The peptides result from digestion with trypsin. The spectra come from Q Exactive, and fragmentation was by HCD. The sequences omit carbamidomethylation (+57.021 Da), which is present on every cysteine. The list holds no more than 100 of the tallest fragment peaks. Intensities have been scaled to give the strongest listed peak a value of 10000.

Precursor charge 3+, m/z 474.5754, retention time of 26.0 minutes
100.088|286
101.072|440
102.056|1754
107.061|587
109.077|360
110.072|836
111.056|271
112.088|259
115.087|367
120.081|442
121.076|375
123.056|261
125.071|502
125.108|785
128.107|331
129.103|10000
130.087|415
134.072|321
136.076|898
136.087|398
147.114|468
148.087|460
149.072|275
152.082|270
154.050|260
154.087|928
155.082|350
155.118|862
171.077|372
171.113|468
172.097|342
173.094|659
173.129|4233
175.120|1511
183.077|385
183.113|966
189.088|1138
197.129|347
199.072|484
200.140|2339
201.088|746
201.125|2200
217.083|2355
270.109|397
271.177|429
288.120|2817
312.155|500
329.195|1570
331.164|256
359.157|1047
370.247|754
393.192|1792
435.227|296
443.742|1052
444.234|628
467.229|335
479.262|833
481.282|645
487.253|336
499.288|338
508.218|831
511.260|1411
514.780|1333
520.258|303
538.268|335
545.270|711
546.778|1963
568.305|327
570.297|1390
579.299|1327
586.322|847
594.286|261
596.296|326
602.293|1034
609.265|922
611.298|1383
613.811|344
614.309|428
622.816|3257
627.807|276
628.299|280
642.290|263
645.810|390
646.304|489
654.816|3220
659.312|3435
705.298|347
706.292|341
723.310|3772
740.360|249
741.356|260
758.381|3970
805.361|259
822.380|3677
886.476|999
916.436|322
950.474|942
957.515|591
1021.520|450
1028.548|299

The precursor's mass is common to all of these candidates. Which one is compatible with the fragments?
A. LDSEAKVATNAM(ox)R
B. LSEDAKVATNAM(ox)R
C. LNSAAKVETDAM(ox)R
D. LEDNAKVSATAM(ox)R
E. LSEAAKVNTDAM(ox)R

E; LSEAAKVNTDAM(ox)R. Matching the b and y ions to the spectrum gives 3 for A, 6 for B, 5 for C, 3 for D and 13 for E.

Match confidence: almost certain
Matched peaks:
* 175.120 = y1
* 393.192 = y3
* 508.218 = y4
* 609.265 = y5
* 723.310 = y6
* 822.380 = y7
* 950.474 = y8
* 1021.520 = y9
* 511.260 = y9 2+
* 546.778 = y10 2+
* 611.298 = y11 2+
* 654.816 = y12 2+
* 201.125 = b2
* 329.195 = y3-CH4SO
* 545.270 = y5-CH4SO
* 659.312 = y6-CH4SO
* 705.298 = y6-H2O
* 758.381 = y7-CH4SO
* 886.476 = y8-CH4SO
* 467.229 = y8-NH3 2+
* 957.515 = y9-CH4SO
* 479.262 = y9-CH4SO 2+
* 1028.548 = y10-CH4SO
* 514.780 = y10-CH4SO 2+
* 538.268 = y10-NH3 2+
* 579.299 = y11-CH4SO 2+
* 602.293 = y11-H2O 2+
* 622.816 = y12-CH4SO 2+
* 645.810 = y12-H2O 2+
* 646.304 = y12-NH3 2+
* 183.113 = b2-H2O
* 312.155 = b3-H2O
* 173.129 = a2
* 270.109 = internal SEA-H2O
* 271.177 = internal AAK
* 288.120 = internal SEA
* 359.157 = internal SEAA
* 370.247 = internal AAKV
* 102.056 = imm E
* 112.088 = imm R-NH3